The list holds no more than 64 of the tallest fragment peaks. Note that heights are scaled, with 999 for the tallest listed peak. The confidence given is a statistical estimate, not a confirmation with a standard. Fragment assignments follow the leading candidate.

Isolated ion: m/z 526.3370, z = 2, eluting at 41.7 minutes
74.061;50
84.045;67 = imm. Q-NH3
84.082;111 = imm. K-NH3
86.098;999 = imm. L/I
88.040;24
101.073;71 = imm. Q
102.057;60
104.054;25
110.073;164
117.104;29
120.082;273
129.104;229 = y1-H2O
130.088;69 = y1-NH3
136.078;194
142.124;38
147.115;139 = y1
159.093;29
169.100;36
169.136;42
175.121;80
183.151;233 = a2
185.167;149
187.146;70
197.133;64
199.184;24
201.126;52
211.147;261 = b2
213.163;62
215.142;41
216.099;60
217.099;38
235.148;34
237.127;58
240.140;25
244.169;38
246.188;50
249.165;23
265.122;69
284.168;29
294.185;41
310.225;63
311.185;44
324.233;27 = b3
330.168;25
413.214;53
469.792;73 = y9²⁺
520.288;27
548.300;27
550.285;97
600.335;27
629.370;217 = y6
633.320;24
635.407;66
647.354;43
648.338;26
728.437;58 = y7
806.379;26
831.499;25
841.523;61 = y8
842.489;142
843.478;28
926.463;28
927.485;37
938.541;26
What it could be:
  IPLVPVSAQK (secure)
Modifications: none; Precursor mass error: +14.9 ppm; Explained intensity: 48%; Bond coverage: 5 of 9; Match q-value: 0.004; Organism: Homo sapiens; Precursor neutral mass: 1050.659 Da; Order taken from the database: P5-Q9

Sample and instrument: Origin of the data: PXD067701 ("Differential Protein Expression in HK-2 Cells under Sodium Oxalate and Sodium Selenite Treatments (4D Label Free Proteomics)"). Derived from Homo sapiens. Experimental condition: strain: HK-2; material: cells; treatment: sodium oxalate. Protein digestion was performed with trypsin. Instrument = Q Exactive; fragmentation = HCD.